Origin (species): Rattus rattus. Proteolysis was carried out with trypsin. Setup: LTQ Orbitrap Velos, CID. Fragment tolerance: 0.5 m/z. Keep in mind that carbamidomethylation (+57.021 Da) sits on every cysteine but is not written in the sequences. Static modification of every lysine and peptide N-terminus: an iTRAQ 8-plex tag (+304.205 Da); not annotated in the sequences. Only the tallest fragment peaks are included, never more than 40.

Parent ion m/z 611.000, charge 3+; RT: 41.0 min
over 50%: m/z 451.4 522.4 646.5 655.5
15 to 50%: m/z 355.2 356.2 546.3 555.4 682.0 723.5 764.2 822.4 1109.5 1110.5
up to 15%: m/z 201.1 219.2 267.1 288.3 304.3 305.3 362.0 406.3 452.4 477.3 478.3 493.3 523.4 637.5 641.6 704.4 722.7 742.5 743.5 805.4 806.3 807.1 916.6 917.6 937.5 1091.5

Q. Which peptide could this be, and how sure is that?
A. TSTEVDGDLSAK
How sure: almost certain, 99%
Runners-up: n/a

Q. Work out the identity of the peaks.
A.
y1 451.4
y2 522.4
b10 2+ 655.5
b10-H2O 2+ 646.5
b8 1109.5
b11-H2O 2+ 682.0
b5 822.4
b4 723.5
b8 iso1 1110.5
y2 iso1 523.4
y1 iso1 452.4
y4 722.7
b1 406.3
b6 937.5
y3 2+ 305.3
b2 493.3
y4 2+ 362.0

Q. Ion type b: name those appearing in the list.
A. b1, b2, b4, b5, b6, b8 and b10.